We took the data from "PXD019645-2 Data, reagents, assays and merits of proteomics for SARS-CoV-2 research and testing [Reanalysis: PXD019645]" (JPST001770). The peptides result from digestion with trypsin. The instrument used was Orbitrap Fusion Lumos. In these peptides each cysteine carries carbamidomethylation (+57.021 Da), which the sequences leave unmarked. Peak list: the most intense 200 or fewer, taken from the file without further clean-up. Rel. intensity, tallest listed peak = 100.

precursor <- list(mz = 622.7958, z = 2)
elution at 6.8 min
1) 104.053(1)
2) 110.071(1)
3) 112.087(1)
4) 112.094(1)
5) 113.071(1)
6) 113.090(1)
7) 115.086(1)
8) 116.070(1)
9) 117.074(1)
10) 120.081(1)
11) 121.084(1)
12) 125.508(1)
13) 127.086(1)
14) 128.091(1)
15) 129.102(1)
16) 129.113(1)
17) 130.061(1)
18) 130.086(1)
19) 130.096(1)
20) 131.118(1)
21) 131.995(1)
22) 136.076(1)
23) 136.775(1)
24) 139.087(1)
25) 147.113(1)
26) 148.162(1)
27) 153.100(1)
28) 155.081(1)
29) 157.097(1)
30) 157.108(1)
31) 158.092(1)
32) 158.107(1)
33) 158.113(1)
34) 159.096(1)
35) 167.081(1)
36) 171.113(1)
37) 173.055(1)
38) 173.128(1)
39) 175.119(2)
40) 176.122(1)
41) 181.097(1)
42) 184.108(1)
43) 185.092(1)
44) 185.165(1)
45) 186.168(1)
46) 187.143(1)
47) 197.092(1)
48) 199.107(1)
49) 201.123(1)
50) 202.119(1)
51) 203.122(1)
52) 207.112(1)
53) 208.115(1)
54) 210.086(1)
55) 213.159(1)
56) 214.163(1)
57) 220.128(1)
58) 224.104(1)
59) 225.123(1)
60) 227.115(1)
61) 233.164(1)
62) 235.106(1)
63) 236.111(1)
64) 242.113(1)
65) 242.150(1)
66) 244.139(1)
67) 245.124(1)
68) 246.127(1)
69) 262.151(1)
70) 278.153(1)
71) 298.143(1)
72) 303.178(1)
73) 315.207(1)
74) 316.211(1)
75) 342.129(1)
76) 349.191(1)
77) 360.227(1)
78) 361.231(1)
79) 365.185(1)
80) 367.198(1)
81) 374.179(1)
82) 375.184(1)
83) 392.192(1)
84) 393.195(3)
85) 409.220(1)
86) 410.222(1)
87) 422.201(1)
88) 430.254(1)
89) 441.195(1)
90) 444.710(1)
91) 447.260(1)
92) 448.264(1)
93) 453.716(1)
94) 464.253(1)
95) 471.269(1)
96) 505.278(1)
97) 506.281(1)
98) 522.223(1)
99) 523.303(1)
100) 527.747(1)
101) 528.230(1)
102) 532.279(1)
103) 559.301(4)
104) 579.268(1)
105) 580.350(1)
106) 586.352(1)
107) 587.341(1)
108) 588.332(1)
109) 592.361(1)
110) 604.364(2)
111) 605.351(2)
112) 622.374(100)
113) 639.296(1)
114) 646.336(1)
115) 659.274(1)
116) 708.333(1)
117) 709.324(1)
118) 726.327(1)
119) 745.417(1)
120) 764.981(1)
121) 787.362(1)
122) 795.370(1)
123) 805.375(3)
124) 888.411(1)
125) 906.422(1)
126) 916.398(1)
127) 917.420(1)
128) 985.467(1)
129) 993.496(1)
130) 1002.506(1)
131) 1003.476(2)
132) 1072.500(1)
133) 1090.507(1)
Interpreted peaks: 805.375 -> y7, 1003.476 -> y9, 127.086 -> a2, 155.081 -> b2, 1090.507 -> y10, 242.113 -> b3, 1072.500 -> y10-18, 906.422 -> y8, 365.185 -> y3, 464.253 -> y4, 147.113 -> y1, 985.467 -> y9-18, 342.129 -> int. PED, 224.104 -> b3-18, 129.102 -> y1-18, 528.230 -> int. PEDVS, 441.195 -> int. PEDV, 130.086 -> y1-17, 888.411 -> y8-18, 278.153 -> y2, 659.274 -> int. PEDVSM, 422.201 -> b5-18, 453.716 -> y8^2+, 787.362 -> y7-18, 444.710 -> y8-18^2+, 639.296 -> int. PTPEDV, 104.053 -> immonium M, 128.091 -> a2 isotope
Putative IDs:
* GPSPTPEDVSMK 0.99
Modifications: none
Calculated mass: 1243.5755 Da
Explained intensity: 8%
Neutral mass: 1243.577 Da
Order taken from the database: G1-P2, P6-D8